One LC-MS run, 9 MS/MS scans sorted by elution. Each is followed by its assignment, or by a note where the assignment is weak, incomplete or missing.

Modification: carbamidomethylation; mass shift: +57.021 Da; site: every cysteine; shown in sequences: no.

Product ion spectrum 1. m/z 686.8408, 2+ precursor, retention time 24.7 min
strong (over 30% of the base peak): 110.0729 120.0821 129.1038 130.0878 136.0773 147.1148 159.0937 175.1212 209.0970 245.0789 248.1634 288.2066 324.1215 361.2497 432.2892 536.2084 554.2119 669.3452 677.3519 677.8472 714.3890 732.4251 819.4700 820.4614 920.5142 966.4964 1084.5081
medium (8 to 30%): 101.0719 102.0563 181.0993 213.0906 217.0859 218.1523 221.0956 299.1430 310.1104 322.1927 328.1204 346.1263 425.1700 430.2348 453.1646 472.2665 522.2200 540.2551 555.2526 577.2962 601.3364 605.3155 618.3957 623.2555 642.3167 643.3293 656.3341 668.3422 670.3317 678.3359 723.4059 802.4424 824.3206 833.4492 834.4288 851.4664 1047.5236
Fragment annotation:
m/z 101.07: imm Q
m/z 120.08: imm F
m/z 129.10: y1-H2O
m/z 130.09: y1-NH3
m/z 136.08: imm Y
m/z 147.11: y1
m/z 159.09: imm W
m/z 221.10: b2
m/z 555.25: b9-H2O++
m/z 723.41: y6
m/z 833.45: y7-H2O
m/z 834.43: y7-NH3
m/z 851.47: y7
m/z 966.50: y8
Assignment: YGWDQSDKFVK
Reliability: fairly high
Mods: none; Calculated monoisotopic mass: 1371.6459 Da; Order taken from the database: Y1-G2, S6-V10

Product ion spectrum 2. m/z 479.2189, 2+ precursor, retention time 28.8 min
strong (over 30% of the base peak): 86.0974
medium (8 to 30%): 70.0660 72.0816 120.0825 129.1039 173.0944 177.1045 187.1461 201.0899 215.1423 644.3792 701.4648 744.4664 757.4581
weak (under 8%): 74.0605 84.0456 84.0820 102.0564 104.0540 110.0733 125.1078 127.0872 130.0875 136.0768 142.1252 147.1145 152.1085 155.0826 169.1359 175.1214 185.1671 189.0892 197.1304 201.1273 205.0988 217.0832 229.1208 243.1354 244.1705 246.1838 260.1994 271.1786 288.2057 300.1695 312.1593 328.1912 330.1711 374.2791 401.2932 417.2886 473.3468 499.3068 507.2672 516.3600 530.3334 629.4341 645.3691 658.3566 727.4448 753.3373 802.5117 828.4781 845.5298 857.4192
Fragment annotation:
m/z 84.08: imm K-NH3
m/z 86.10: imm L/I
m/z 104.05: imm M
m/z 120.08: imm F
m/z 129.10: y1-H2O
m/z 130.09: y1-NH3
m/z 147.11: y1
m/z 177.10: a2
m/z 205.10: b2
m/z 260.20: y2
m/z 507.27: y4
m/z 753.34: y6
Assignment: GFDMSCIK
Reliability: low

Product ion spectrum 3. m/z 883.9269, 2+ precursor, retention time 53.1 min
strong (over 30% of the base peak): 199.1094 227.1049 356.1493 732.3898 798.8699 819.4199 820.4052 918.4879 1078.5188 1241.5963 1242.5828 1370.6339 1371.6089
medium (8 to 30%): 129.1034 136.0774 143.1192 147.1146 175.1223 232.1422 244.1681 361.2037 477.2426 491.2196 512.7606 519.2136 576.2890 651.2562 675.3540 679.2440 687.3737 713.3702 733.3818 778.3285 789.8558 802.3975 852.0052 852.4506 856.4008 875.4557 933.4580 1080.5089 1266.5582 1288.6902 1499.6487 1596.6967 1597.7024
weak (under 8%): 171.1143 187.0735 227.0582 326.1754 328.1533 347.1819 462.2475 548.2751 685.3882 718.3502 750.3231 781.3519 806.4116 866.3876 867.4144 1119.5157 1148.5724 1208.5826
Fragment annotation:
m/z 136.08: imm Y
m/z 143.12: a2
m/z 171.11: b2
m/z 175.12: y1
m/z 199.11: internal-PE-CO
m/z 227.10: internal-PE
m/z 356.15: internal-PEE
m/z 361.20: y2
m/z 462.25: y3
m/z 519.21: internal-PEEY
m/z 576.29: y4
m/z 675.35: y5
m/z 679.24: internal-PEEYC
m/z 732.39: y6
m/z 750.32: y12++
m/z 789.86: y13-H2O++
m/z 798.87: y13++
m/z 802.40: y7-NH3
m/z 819.42: y7
m/z 918.49: y8
m/z 1078.52: y9
m/z 1241.60: y10
m/z 1370.63: y11
m/z 1499.65: y12
m/z 1596.70: y13
m/z 1597.70: y13 isotope
Assignment: GIPEEYCVSGVNTWR
Reliability: high
Mods: only the fixed ones; Calculated monoisotopic mass: 1765.8094 Da; Order taken from the database: G1-I2

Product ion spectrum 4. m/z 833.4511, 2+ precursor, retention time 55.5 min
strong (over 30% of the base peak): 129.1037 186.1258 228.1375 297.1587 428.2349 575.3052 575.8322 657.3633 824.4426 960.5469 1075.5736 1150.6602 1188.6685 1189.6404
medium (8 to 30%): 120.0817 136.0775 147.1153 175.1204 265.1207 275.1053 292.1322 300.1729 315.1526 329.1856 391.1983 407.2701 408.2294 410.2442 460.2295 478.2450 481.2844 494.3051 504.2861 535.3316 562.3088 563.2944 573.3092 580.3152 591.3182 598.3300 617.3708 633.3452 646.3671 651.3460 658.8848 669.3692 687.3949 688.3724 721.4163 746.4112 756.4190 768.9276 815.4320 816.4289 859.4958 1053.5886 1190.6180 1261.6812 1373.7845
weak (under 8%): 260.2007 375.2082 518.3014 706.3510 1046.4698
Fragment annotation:
m/z 136.08: imm Y
m/z 175.12: y1
m/z 265.12: a2
m/z 275.11: b2-H2O
m/z 391.20: y3
m/z 460.23: b4-H2O
m/z 504.29: y4
m/z 573.31: b5-H2O
m/z 591.32: b5
m/z 617.37: y5
m/z 658.88: y11++
m/z 687.39: y12++
m/z 706.35: b6
m/z 746.41: y6
m/z 768.93: y13++
m/z 824.44: precursor-H2O++
m/z 859.50: y7
m/z 960.55: y8
m/z 1075.57: y9
m/z 1188.67: y10
m/z 1373.78: y12
Assignment: EYGKIDTIEIITDR
Reliability: high
Mods: none; Calculated monoisotopic mass: 1664.8621 Da; Order taken from the database: T12-D13

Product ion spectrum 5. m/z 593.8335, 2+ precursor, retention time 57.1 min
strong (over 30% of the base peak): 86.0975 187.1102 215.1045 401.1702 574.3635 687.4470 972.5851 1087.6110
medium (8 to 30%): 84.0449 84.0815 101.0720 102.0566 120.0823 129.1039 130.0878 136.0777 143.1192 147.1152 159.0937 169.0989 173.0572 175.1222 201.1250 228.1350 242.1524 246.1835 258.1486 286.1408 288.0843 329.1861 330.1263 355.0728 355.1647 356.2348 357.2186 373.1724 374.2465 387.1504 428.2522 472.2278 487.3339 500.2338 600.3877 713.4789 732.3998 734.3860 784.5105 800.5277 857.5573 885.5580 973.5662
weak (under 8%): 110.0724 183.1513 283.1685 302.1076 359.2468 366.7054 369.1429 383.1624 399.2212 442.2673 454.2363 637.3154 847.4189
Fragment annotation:
m/z 84.04: imm E-H2O
m/z 86.10: imm L/I
m/z 101.07: imm Q
m/z 102.06: imm E
m/z 173.06: b2
m/z 175.12: y1
m/z 359.25: y3
m/z 600.39: y5
m/z 713.48: y6
m/z 784.51: y7
m/z 885.56: y8
Assignment: DGETALQLAIR
Reliability: fairly high
Mods: none; Calculated monoisotopic mass: 1185.6354 Da; Order taken from the database: D1-G2, Q7-L8, A9-I10

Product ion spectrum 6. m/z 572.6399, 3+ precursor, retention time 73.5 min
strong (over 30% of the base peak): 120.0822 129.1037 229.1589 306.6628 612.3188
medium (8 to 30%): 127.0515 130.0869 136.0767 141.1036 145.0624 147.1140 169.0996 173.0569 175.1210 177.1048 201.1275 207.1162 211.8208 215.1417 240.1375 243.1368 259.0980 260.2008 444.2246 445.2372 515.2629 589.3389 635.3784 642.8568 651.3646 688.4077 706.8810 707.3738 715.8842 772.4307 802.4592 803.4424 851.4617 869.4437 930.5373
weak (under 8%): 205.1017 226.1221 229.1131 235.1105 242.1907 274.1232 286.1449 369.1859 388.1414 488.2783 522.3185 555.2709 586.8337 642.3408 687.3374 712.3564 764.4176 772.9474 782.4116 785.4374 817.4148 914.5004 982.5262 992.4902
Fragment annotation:
m/z 129.10: y1-H2O
m/z 130.09: y1-NH3
m/z 145.06: a2
m/z 147.11: y1
m/z 173.06: b2
m/z 242.19: y2-H2O
m/z 260.20: y2
m/z 286.14: b3
m/z 388.14: internal-EEE
m/z 488.28: y4
m/z 522.32: y9++
m/z 555.27: b10-H2O++
m/z 586.83: y10++
m/z 589.34: y5
m/z 642.34: y11-H2O++
m/z 642.86: y11-NH3++
m/z 651.36: y11++
m/z 688.41: y6
m/z 706.88: y12-H2O++
m/z 707.37: y12-NH3++
m/z 715.88: y12++
m/z 772.43: y13++
m/z 785.44: y7-NH3
m/z 802.46: y7
m/z 930.54: y8
Assignment: GDLEEELKNVTNNLK
Reliability: high
Mods: none; Calculated monoisotopic mass: 1714.8737 Da; Order taken from the database: G1-D2

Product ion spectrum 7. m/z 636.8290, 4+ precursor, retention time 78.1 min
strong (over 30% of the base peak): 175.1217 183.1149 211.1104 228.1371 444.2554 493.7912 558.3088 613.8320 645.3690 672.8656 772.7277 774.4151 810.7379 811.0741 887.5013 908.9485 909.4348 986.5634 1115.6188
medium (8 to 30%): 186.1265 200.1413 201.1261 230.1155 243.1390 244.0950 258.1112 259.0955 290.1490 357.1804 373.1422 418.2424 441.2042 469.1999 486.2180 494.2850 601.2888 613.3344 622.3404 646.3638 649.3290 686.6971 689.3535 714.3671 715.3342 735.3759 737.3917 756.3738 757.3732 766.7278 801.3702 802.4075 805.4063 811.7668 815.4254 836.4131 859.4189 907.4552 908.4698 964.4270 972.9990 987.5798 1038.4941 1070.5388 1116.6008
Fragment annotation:
m/z 175.12: y1
m/z 200.14: a2
m/z 211.11: b2-NH3
m/z 228.14: b2
m/z 230.12: internal-TQ
m/z 244.10: internal-NE
m/z 258.11: internal-QE
m/z 259.10: internal-EE
m/z 290.15: y2
m/z 357.18: b3
m/z 418.24: y3
m/z 444.26: y7++
m/z 469.20: b4-NH3
m/z 486.22: b4
m/z 493.79: y8++
m/z 558.31: y9++
m/z 613.33: y10-H2O++
m/z 613.83: y10-NH3++
m/z 622.34: y10++
m/z 645.37: y5
m/z 672.87: y11++
m/z 686.70: y17+++
m/z 737.39: y12++
m/z 757.37: y6-NH3
m/z 772.73: y19+++
m/z 774.42: y6
m/z 810.74: y20+++
m/z 811.07: y20+++ isotope
m/z 859.42: y14++
m/z 887.50: y7
m/z 908.95: y15++
m/z 973.00: y16++
m/z 986.56: y8
m/z 1070.54: b9
m/z 1115.62: y9
Assignment: LNEELKVDEETQEVLENLKDR isolated at M+1
Reliability: medium

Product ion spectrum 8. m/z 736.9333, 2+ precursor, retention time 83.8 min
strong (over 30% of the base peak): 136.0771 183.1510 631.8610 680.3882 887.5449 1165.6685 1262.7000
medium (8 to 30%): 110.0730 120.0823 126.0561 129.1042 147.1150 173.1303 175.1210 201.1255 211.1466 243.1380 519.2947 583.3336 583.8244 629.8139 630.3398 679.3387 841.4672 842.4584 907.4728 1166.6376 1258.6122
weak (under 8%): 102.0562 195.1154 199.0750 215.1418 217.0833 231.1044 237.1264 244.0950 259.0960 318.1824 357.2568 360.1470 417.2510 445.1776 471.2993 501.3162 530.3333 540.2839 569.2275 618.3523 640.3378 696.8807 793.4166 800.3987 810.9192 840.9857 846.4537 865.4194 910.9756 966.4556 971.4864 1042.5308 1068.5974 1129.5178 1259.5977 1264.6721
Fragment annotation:
m/z 175.12: y1
m/z 183.15: a2
m/z 195.12: internal-PP
m/z 211.15: b2
m/z 519.29: b6
m/z 583.33: y12++
m/z 631.86: y13++
m/z 680.39: y14++
m/z 841.47: y8
m/z 1068.60: y11
m/z 1165.67: y12
m/z 1262.70: y13
Assignment: LPPPGGLGGPWVAVR
Reliability: high
Mods: none; Calculated monoisotopic mass: 1471.8300 Da; Order taken from the database: G8-V14

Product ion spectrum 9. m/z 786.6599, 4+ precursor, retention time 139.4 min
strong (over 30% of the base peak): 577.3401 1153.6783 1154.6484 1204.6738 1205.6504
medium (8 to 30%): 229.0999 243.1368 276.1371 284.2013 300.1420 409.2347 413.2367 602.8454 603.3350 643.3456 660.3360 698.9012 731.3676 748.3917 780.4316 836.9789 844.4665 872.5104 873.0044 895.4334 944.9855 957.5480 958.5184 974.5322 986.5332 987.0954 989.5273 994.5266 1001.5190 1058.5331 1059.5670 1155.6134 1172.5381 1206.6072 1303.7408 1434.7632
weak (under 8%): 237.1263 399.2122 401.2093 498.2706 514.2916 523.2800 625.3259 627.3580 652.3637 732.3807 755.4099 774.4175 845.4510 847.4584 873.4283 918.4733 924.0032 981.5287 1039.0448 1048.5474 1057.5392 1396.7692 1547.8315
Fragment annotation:
m/z 300.14: internal-PMA
m/z 409.23: y3
m/z 523.28: y4
m/z 577.34: y10++
m/z 660.34: y5
m/z 698.90: y13++
m/z 731.37: y6
m/z 780.43: y14++
m/z 836.98: y15++
m/z 844.47: y7
m/z 872.51: y16++
m/z 873.00: y16++ isotope
m/z 895.43: b7
m/z 957.55: y8
m/z 986.53: y18++
m/z 1048.55: precursor+++
m/z 1153.68: y10
m/z 1172.54: b9
m/z 1396.77: y13
Assignment: DVFQYELYNPMALYGSVPVLLAHNPHR
Reliability: fairly high
Mods: none; Calculated monoisotopic mass: 3142.5699 Da; Order taken from the database: D1-L7, Y8-N9, P10-M11, G15-V17, P18-V19, P25-R27

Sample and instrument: Species of origin: Homo sapiens. Sample details: strain: HK-2; material: cells. Proteins were cut into peptides with trypsin. Instrument: Q Exactive; fragmentation: HCD.